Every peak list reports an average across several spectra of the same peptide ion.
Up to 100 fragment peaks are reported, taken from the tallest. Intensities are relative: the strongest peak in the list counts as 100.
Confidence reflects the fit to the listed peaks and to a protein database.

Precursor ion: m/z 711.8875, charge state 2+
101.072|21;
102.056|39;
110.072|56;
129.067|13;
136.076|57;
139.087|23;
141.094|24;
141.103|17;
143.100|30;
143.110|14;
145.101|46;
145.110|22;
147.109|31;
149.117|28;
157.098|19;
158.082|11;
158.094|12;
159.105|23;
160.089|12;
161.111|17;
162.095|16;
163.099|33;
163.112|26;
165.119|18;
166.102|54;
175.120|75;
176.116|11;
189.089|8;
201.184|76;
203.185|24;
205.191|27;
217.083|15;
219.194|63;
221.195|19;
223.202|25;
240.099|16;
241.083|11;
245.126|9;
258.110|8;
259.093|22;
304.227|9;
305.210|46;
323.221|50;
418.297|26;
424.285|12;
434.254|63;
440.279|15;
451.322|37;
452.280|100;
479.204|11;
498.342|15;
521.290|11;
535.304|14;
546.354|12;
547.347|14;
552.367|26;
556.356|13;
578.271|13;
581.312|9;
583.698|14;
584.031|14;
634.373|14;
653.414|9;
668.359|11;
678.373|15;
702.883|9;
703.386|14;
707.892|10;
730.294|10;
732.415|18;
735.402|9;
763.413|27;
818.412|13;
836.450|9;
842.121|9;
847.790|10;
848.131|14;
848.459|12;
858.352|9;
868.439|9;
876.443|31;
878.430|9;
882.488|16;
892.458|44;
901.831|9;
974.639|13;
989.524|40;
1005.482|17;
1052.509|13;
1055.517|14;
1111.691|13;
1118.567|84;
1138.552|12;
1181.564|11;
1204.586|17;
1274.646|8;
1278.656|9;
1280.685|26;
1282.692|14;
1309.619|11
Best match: (+304.21)-EIGQIVGC(+57.02)SR
Reliability: highly likely
PTMs: an iTRAQ 8-plex tag on the N-terminus and carbamidomethylation on C8
Elemental formula: C52[13C]7H103N18[15N]O19S
Monoisotopic mass: 1421.7604 Da
Matched intensity: 19%
Bond coverage: 6 of 9
Species: Escherichia coli
Peak assignments: 175.120 = y1, 434.254 = b1, 305.210 = cleaved tag, 989.524 = y9, 102.056 = imm. E, 876.443 = y8, 101.072 = imm. Q, 732.415 = b4, 703.386 = precursor-17^2, 547.347 = b2, 578.271 = y5, 158.094 = y1-17, 479.204 = y4, 702.883 = precursor-18^2, 245.126 = y2-17

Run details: The sample under study is from Escherichia coli. Fragment ions were generated by HCD.